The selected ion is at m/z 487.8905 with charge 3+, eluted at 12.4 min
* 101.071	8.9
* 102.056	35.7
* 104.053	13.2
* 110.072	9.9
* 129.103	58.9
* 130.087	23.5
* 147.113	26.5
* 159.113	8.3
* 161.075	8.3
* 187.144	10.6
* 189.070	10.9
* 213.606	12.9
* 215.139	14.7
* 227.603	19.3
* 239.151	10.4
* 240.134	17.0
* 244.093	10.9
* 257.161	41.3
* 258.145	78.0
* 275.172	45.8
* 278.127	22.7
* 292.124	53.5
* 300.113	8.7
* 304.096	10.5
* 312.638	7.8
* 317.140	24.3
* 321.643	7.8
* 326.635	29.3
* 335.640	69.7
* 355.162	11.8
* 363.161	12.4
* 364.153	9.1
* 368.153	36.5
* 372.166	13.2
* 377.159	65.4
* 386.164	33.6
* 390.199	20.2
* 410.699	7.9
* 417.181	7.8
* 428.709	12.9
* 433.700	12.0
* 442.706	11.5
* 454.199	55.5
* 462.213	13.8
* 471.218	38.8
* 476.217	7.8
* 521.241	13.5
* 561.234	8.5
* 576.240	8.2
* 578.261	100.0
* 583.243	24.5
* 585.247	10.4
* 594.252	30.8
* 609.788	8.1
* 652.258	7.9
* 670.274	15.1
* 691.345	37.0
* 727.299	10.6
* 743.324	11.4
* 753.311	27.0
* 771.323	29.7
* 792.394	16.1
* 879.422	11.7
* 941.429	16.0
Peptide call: C[Carbamidomethyl]RHESTLGMDQK, near certain, 99%
Modified residues: carbamidomethylation on C1
Molecular formula: C57H96N20O21S2
Mass error: -0.2 ppm
Measured neutral mass: 1460.650 Da
Fragment annotation: imm(Q) = 101.07 | imm(E) = 102.06 | imm(M) = 104.05 | imm(H) = 110.07 | y1-H2O = 129.10 | y1-NH3 = 130.09 | y1 = 147.11 | internal-GM-CO = 161.08 | internal-TL-CO = 187.14 | internal-GM = 189.07 | internal-TL = 215.14 | b3++ = 227.60 | internal-DQ = 244.09 | y2-H2O = 257.16 | y2-NH3 = 258.15 | y2 = 275.17 | b4++ = 292.12 | b2-NH3 = 300.11 | internal-GMD = 304.10 | b2 = 317.14 | b5-H2O++ = 326.64 | b5++ = 335.64 | b6-H2O++ = 377.16 | b6++ = 386.16 | y3 = 390.20 | internal-LGMD = 417.18 | b7-H2O++ = 433.70 | b7++ = 442.71 | b3 = 454.20 | b8-H2O++ = 462.21 | b8++ = 471.22 | y4 = 521.24 | y5-NH3 = 561.23 | y5 = 578.26 | b4 = 583.24 | b10-H2O++ = 585.25 | b10++ = 594.25 | b5-H2O = 652.26 | b5 = 670.27 | y6 = 691.35 | a6 = 743.32 | b6-H2O = 753.31 | b6 = 771.32 | y7 = 792.39 | y8 = 879.42 | b8 = 941.43

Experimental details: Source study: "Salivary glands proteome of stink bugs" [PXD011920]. Salivary glands of four mature females per species dissected, sonicated in extraction buffer, centrifuged; reduced, alkylated, 2D Clean-Up Kit, in-solution trypsin digestion; nanoLC-ESI Q Exactive Plus, positive mode. Conditions of this sample: material: salivary glands (mature females); extract: soluble protein, trypsin digest. Digestion of the proteins employed trypsin. Source instrument: Q Exactive Plus.